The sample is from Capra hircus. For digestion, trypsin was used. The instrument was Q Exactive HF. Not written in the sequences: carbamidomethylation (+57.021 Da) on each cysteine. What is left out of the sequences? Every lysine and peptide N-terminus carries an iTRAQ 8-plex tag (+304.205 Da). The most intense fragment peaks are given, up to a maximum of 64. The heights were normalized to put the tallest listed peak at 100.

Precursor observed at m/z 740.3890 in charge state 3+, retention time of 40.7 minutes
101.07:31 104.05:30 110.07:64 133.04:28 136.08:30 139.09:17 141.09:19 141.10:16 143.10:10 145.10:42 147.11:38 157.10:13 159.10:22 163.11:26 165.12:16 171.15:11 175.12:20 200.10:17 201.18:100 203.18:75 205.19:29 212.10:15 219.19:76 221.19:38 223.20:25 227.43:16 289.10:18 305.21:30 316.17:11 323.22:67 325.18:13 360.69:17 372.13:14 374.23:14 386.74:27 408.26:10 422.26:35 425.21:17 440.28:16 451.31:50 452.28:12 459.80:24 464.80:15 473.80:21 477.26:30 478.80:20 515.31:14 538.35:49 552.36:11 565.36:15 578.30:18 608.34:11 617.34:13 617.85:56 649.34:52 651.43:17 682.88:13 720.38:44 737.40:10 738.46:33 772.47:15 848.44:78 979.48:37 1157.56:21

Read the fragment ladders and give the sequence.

Precursor: m/z 740.3890; charge: 3+; neutral mass: 2218.145 Da.

y fragments, read from the C-terminus, starting with one water and one proton (19.018):
y1 451.31: +432.29 = K(+304.21)
y2 538.35: +87.04 = S
y3 651.43: +113.08 = L/I
y4 738.46: +87.03 = S
How far from the last y ion to MH+? 1480.69 = an unread stretch

Here is the b series, read from the N-terminus and starting from a proton (1.007):
b2 477.26: +476.25 = a mass that would fit D + G, after taking off the terminal +304.21
b3 578.30: +101.04 = T
b4 649.34: +71.04 = A
b5 720.38: +71.04 = A
b6 848.44: +128.06 = Q
b7 979.48: +131.04 = M

b 979.48 plus y 738.46 differs from the neutral mass plus two protons by 502.22 = an unread stretch

So far the sequence reads {476.25}TAAQM{502.22}SLSK, with masses in place of the unread parts. L is written for L/I.

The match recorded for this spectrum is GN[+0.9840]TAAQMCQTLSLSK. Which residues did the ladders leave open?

476.25 Da is [+304.2054]-GN[+0.9840], whose residues add up to 476.254.
502.22 Da is C[+57.0215]QTL, whose residues add up to 502.221.
Calculated mass 2218.155 Da; observed 2218.145 Da.

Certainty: secure, 98%
Peak assignments: 848.44 b6, 649.34 b4, 451.31 y1, 538.35 y2, 720.38 b5, 979.48 b7, 738.46 y4, 101.07 imm(Q), 305.21 tag ion, 104.05 imm(M), 477.26 b2, 133.04 imm(C(cam)), 578.30 b3, 651.43 y3